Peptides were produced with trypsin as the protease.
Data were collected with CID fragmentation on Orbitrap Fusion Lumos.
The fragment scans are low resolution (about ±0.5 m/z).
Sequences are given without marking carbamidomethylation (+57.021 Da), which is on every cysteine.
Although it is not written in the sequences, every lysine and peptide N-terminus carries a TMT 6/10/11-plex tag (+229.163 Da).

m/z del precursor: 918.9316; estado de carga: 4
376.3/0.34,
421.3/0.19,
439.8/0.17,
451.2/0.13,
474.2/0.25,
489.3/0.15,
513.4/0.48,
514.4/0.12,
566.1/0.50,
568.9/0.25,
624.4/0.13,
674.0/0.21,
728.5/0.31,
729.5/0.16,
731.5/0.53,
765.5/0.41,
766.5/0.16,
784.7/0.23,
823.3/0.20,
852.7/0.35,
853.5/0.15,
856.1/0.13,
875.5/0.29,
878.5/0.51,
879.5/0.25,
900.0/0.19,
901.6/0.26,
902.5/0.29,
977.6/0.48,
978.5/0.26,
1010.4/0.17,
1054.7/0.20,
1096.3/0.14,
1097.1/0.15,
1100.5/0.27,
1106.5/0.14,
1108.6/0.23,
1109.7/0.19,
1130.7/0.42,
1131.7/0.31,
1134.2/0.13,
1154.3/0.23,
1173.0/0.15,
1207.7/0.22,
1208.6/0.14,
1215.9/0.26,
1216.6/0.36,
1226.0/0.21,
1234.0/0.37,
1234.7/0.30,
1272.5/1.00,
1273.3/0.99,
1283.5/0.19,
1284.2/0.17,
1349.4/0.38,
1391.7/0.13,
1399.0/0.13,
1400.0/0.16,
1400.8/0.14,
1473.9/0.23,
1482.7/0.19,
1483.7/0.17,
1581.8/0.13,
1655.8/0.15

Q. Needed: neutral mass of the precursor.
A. 3671.697 Da = 4 × (m/z − 1.00728).

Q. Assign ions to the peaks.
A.
- 376.3: y1
- 513.4: y2
- 728.5: y4
- 875.5: y5
- 1130.7: y8
- 566.1: y8^2+
- 852.7: y12^2+
- 1010.4: y14^2+
- 674.0: y14^3+
- 1096.3: y16^2+
- 731.5: y16^3+
- 1234.0: y18^2+
- 1283.5: y19^2+
- 856.1: y19^3+
- 765.5: b4
- 878.5: b5
- 439.8: b5^2+
- 977.6: b6
- 1108.6: b7
- 1207.7: b8
- 1482.7: b10
- 1134.2: b16^2+
- 1215.9: b17^2+
- 1272.5: b18^2+
- 1400.0: b21^2+
- 624.4: y3-NH3
- 474.2: b2 or y6^2+
- 514.4: y2 M+1
- 729.5: y4 M+1
- 766.5: b4 M+1
- 879.5: b5 M+1
- 978.5: b6 M+1
- 1109.7: b7 M+1
- 1131.7: y8 M+1
- 1208.6: b8 M+1
- 1483.7: b10 M+1

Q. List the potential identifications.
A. {"EDYQLVMVCDGDWEHCYLPSAFSQHK": "99%"}